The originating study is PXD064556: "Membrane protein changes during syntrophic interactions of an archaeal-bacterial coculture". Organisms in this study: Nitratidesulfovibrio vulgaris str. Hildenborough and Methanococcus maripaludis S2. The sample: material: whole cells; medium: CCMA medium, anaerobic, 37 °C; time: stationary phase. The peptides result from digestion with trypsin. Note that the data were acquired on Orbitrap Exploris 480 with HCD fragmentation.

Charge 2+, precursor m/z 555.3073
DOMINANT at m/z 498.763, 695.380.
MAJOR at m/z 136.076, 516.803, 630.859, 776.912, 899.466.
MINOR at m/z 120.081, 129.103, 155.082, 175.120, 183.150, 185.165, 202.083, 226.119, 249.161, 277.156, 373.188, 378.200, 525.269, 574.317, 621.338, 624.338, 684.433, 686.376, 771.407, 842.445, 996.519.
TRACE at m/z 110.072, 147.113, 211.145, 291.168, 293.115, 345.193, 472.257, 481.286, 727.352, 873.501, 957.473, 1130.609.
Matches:
1. IPGAFVFSSGK [secure]
Modifications: none; Molecular formula: C53H80N12O14; Calculated mass: 1108.5917 Da; Precursor mass error: +7.5 ppm; Bonds covered: 9 of 10; Source protein: Glutamate synthase, amidotransferase subunit, putative (DVU_1822, Q72B17); Taxon: Nitratidesulfovibrio vulgaris; Precursor neutral mass: 1108.600 Da
Annotated peaks:
immonium F 120.081
y(1)-H2O 129.103
y(1) 147.113
a(2) 183.150
b(2) 211.145
int. PGA 226.119
y(3) 291.168
int. PGAF 373.188
y(4) 378.200
int. PGAFV 472.257
y(10)^2 498.763
y(5) 525.269
y(6) 624.338
y(7) 771.407
y(8) 842.445
y(9) 899.466
y(10) 996.519